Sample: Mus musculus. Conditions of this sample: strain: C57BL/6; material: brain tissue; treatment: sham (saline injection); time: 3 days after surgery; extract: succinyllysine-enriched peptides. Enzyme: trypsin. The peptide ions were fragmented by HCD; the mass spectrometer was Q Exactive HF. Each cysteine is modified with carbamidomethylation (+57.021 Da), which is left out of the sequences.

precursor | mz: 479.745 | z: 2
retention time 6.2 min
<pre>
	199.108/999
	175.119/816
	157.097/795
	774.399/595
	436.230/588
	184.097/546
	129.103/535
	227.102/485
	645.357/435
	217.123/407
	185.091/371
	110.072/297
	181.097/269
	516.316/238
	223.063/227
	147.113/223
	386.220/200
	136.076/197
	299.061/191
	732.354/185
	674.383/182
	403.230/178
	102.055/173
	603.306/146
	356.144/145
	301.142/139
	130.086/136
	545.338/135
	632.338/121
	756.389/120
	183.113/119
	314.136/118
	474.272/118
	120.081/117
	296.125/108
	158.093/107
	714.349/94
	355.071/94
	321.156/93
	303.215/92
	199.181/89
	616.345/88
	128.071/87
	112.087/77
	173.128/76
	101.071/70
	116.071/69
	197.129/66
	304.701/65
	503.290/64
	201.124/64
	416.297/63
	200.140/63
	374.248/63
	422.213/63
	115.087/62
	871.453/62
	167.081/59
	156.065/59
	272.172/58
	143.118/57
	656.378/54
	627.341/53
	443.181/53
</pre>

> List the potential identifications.
SPEEIK[Succinyl]R (very strong)

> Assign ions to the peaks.
175.119 [y1+], 157.097 [a2+], 774.399 [y5+], 436.230 [y6++], 645.357 [y4+], 185.091 [b2+], 516.316 [y3+], 403.230 [y2+], 102.055 [Imm-E], 356.144 [internal PEE], 756.389 [y5-H2O+], 314.136 [b3+], 296.125 [b3-H2O+], 158.093 [y1-NH3+], 112.087 [Imm-R-NH3], 871.453 [y6+], 167.081 [b2-H2O+], 627.341 [y4-H2O+], 443.181 [b4+]

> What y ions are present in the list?
y1, y2, y3, y4, y5 and y6.

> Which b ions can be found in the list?
b2, b3 and b4.